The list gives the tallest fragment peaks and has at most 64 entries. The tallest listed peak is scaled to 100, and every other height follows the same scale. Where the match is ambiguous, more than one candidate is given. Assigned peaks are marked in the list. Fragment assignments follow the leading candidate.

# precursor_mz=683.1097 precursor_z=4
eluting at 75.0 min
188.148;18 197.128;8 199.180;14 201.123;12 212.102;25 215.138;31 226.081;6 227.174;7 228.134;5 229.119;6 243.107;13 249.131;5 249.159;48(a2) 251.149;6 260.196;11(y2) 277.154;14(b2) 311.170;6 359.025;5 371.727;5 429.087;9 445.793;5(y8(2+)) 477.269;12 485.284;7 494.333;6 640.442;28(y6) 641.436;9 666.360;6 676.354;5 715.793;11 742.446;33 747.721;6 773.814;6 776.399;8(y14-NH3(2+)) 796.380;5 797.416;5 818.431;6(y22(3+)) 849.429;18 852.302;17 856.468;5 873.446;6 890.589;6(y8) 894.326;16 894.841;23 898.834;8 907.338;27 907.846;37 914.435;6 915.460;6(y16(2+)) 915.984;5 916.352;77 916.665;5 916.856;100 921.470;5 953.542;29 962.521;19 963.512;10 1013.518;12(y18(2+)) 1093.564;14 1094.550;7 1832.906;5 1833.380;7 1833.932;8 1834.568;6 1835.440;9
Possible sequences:
1. LYNQGKPVNFDDYGDIHIPAVILK (90%)
Elemental formula: C127H193N31O36; Theoretical neutral mass: 2728.4225 Da; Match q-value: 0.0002; Protein match: Rho GTPase-activating protein 8 (ARHGAP8, P85298); Residues: 277-300; Organism: Homo sapiens; Neutral mass: 2728.410 Da; Residues the ladder does not order: L1-Y2, N3-K6, P7-V8, N9-I16, H17-I18, P19-I22, L23-K24

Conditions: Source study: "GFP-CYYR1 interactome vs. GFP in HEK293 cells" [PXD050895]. Sample: Homo sapiens. Sample conditions: strain: HEK293; material: cell lysate; extract: GFP-Trap affinity pull-down. Protease: trypsin. For these measurements the instrument was Q Exactive HF-X and fragmentation was done by HCD.